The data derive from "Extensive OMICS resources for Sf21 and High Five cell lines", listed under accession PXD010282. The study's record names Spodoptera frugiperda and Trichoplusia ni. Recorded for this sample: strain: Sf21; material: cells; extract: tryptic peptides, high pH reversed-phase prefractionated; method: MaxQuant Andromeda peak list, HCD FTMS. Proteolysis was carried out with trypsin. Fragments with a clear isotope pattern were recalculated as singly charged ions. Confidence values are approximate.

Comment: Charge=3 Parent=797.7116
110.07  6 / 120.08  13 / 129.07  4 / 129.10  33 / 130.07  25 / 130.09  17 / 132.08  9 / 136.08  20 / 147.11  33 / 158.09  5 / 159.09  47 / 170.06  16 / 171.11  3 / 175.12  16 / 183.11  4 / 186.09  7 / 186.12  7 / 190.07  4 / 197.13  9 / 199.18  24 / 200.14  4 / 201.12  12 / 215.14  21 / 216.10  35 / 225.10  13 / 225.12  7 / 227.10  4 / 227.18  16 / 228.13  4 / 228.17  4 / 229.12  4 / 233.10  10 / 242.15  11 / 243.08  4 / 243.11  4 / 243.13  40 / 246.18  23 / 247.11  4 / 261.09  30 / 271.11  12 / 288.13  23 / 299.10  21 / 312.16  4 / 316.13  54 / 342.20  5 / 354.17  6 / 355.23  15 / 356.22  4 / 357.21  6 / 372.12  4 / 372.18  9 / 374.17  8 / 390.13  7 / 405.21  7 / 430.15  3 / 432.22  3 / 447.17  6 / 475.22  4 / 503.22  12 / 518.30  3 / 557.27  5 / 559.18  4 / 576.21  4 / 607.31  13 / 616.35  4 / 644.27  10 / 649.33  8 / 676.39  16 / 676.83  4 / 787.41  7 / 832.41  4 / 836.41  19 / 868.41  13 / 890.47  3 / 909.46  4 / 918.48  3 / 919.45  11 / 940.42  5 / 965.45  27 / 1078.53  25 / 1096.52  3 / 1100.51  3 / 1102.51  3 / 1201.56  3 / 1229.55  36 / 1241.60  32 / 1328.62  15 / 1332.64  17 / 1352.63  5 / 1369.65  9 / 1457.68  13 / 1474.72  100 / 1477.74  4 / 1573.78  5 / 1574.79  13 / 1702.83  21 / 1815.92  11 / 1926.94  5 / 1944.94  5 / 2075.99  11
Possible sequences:
1. WEMEIEVPESSRPVDTMEVK, very high
Elemental formula: C103H163N25O36S2
Calculated mass: 2390.1134 Da
Intensity explained: 39%
Bonds covered: 9 of 19
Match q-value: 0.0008
Residues whose order the peaks leave open: W1-E2, P8-D15, T16-E18
Annotated peaks:
- y1-H2O+, 129.10
- y1-NH3+, 130.09
- y1+, 147.11
- W immonium, 159.09
- y2-H2O+, 228.17
- y2+, 246.18
- a2+, 288.13
- internal PVD, 312.16
- b2+, 316.13
- internal IEV, 342.20
- internal EIE-H2O, 354.17
- y3-H2O+, 357.21
- internal EME-H2O, 372.12
- internal EIE, 372.18
- internal MEI, 374.17
- internal EME, 390.13
- b3+, 447.17
- internal EMEI, 503.22
- internal PESSR, 557.27
- b4+, 576.21
- y5+, 607.31
- y13-NH3+, 1457.68
- y13+, 1474.72
- y14+, 1573.78
- y15+, 1702.83
- y16+, 1815.92
- y17-H2O+, 1926.94
- y17+, 1944.94
- y18+, 2075.99